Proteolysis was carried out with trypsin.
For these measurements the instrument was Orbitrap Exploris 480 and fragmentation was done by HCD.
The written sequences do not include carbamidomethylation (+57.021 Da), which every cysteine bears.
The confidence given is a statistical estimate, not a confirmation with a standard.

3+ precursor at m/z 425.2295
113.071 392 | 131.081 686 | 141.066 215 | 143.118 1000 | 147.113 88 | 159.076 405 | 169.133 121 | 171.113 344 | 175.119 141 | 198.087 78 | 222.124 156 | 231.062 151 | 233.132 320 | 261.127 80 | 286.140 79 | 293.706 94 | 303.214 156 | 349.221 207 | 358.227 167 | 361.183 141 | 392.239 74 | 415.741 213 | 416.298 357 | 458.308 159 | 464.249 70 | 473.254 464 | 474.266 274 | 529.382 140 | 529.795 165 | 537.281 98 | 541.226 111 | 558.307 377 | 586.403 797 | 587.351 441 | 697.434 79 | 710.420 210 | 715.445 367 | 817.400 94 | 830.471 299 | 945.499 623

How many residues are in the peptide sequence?
12 residues.

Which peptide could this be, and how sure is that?
GTGLDDEGLIRK (confidence 99%)

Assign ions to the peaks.
131.081 -> a2, 141.066 -> b2-18, 143.118 -> internal GL-28, 147.113 -> y1, 159.076 -> b2, 171.113 -> internal GL, 198.087 -> b3-18, 231.062 -> internal DD, 286.140 -> internal GLD, 293.706 -> y5^2, 303.214 -> y2, 349.221 -> y6-18^2, 358.227 -> y6^2, 415.741 -> y7^2, 416.298 -> y3, 464.249 -> y8-18^2, 473.254 -> y8^2, 529.382 -> y4, 529.795 -> y9^2, 541.226 -> b6-18, 558.307 -> y10^2, 586.403 -> y5, 697.434 -> y6-18, 715.445 -> y6, 830.471 -> y7, 945.499 -> y8

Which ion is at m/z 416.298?
m/z 416.298 is identified as y3, representing the last 3 residues (IRK), charge 1+.

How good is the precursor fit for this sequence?
The mass error is -0.6 ppm, as the calculated m/z is 425.2297.

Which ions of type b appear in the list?
b2.